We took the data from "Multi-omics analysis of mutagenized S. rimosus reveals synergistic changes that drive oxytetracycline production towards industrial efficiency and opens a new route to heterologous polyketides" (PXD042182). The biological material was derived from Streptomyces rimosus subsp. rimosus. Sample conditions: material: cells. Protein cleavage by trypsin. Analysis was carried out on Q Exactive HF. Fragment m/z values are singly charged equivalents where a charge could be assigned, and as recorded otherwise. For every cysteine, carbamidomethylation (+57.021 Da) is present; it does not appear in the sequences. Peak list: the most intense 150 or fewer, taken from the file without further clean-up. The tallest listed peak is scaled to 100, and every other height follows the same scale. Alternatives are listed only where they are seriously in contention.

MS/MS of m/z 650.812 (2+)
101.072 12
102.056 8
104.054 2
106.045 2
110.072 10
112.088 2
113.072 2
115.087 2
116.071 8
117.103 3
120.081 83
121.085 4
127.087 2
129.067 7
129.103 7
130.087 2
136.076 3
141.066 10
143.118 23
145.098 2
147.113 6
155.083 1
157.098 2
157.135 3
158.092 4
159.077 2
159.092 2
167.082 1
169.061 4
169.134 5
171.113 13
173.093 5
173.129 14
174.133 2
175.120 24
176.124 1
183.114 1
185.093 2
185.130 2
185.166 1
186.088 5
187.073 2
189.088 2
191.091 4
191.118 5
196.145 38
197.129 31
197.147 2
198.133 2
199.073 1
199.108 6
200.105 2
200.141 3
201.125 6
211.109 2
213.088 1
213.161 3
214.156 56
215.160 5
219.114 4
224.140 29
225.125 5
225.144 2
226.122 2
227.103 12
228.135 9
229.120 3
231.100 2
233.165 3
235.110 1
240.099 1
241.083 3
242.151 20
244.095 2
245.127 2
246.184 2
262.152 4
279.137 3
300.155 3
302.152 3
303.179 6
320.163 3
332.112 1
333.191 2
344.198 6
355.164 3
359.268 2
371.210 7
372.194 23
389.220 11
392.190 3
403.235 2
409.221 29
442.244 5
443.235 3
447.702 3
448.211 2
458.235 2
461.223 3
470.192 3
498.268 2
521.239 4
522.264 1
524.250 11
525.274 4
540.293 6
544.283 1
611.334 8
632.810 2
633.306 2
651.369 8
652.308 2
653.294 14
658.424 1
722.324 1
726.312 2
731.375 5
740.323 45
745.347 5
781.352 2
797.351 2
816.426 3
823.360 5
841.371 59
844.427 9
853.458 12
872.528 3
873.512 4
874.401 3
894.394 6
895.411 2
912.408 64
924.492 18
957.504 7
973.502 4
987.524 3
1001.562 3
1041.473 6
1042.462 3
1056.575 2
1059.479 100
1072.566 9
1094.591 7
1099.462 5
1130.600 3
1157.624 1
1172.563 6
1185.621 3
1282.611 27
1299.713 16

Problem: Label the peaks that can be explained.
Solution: 175.120 y1 +R, 262.152 y2 +S, 409.221 y3 +F, 524.250 y4 +D, 653.294 y5 +E, 740.323 y6 +S, 841.371 y7 +T, 912.408 y8 +A, 1059.479 y9 +F, 1172.563 y10 +L, 242.151 b2 +QL, 389.220 b3 +F, 158.092 y1-NH3, 245.127 y2-NH3, 392.190 y3-NH3, 823.360 y7-H2O, 894.394 y8-H2O, 447.702 y8-H2O^2, 1041.473 y9-H2O, 521.239 y9-H2O^2, 224.140 b2-H2O, 225.125 b2-NH3, 371.210 b3-H2O, 372.194 b3-NH3, 442.244 b4-H2O, 443.235 b4-NH3, 544.283 b5-NH3, 874.401 b8-H2O, 101.072 a1, 214.156 a2, 145.098 internal-AT-CO, 155.083 internal-AT-H2O, 173.093 internal-AT, 189.088 internal-TS, 191.118 internal-FA-CO, 219.114 internal-FA, 235.110 internal-FS, 302.152 internal-FAT-H2O, 320.163 internal-FAT, 332.112 internal-SED, 102.056 imm. E, 112.088 imm. R-NH3, 120.081 imm. F, 121.085 imm. F M+1, 176.124 y1 M+1, 215.160 a2 M+1, 225.144 b2-H2O M+1

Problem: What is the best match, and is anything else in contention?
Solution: QLFATSEDFSR
Assignment confidence: very strong, 99%

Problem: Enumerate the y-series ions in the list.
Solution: y1, y2, y3, y4, y5, y6, y7, y8, y9 and y10.

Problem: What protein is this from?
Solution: [acyl-carrier-protein] S-malonyltransferase (fabD, A0ABY3Z7P4), residues 73 to 83.